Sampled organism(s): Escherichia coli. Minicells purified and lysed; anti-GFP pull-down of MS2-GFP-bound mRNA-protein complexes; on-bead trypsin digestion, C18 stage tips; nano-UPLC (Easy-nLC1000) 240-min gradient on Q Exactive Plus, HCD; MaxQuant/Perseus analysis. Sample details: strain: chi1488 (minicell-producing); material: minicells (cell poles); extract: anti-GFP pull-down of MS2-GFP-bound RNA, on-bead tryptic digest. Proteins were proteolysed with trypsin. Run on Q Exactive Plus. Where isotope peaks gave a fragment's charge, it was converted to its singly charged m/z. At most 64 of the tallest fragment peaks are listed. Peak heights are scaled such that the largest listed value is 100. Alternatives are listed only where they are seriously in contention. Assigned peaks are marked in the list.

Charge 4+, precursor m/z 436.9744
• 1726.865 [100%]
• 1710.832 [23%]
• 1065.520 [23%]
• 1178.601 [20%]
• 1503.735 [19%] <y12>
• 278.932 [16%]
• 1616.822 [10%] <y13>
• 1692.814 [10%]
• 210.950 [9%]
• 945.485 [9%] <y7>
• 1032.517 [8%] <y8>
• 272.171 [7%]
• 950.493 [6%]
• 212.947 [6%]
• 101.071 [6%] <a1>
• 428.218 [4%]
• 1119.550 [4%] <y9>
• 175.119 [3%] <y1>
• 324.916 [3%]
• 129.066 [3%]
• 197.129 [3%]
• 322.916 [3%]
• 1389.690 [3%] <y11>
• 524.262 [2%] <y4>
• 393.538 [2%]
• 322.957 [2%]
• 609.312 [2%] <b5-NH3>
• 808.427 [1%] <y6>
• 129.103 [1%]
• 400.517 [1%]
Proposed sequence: QLNRNSSHRQAMFR
Confidence: very strong
Alternative assignments: none found
Modified residues: none
Chemical formula: C71H117N29O21S
Mass error: -0.8 ppm
Cleavages seen: 9 of 13
Organism: Escherichia coli
Observed mass: 1743.868 Da